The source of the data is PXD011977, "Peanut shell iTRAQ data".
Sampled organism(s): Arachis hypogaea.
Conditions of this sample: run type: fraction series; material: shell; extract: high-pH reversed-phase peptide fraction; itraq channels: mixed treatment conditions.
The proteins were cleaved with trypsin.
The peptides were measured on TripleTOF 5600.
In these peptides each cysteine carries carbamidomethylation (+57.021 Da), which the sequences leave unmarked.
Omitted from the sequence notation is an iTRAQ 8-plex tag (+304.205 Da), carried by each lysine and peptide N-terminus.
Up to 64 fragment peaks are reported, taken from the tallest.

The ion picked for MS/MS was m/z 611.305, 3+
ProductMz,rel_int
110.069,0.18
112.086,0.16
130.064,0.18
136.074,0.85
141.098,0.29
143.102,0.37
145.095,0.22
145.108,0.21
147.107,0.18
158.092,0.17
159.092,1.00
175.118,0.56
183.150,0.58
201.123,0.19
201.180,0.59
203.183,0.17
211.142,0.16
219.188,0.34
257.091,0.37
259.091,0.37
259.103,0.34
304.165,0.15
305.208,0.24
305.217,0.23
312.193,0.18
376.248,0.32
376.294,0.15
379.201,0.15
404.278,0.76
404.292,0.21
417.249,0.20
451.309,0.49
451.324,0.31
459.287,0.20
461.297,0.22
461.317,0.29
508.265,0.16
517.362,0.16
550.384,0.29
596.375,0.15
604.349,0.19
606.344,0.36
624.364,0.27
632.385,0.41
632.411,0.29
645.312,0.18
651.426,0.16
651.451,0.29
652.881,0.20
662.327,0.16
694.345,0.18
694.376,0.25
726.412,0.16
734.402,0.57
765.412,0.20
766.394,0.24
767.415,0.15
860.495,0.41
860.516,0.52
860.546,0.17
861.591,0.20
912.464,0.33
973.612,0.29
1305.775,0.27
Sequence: ATEQWFASVEGFR (highly likely, 90%)
Theoretical neutral mass: 1830.9208 Da
Matched intensity: 22%
Bonds covered: 8 of 12
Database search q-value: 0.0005
Fragment matches:
| m/z | ion |
|---|---|
| 112.086 | imm. R-NH3 |
| 158.092 | y1-NH3 |
| 159.092 | imm. W |
| 175.118 | y1 |
| 304.165 | y5²⁺ |
| 376.248 | b1 |
| 379.201 | y3 |
| 459.287 | b2-H2O |
| 606.344 | b3 |
| 694.345 | y6 |
| 734.402 | b4 |
| 912.464 | y8 |